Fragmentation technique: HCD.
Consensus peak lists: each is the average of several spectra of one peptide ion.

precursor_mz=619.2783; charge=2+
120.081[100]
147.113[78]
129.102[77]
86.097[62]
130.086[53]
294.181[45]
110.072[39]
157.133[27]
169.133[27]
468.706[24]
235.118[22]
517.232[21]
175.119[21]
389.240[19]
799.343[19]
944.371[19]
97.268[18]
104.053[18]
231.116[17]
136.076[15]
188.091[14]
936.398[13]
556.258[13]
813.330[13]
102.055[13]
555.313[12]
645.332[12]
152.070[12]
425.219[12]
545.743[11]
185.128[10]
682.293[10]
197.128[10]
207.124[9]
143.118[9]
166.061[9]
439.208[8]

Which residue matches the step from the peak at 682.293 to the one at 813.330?
A gap of 131.037 fits methionine (M), residue mass 131.040.

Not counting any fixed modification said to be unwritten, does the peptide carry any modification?
No reportable modification.

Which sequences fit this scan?
FGPHQDMMFK, firm, 99%

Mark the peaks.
[(147.11, "y1"), (294.18, "y2"), (425.22, "y3"), (556.26, "y4"), (799.34, "y6"), (936.40, "y7"), (468.71, "y7++"), (517.23, "y8++"), (545.74, "y9++"), (439.21, "b4"), (682.29, "b6"), (813.33, "b7"), (944.37, "b8"), (129.10, "y1-H2O"), (130.09, "y1-NH3"), (207.12, "internal PH-CO"), (235.12, "internal PH"), (104.05, "imm M"), (110.07, "imm H"), (120.08, "imm F")]

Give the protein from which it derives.
Periplasmic chaperone Spy (spy, P77754), residues 44 to 53.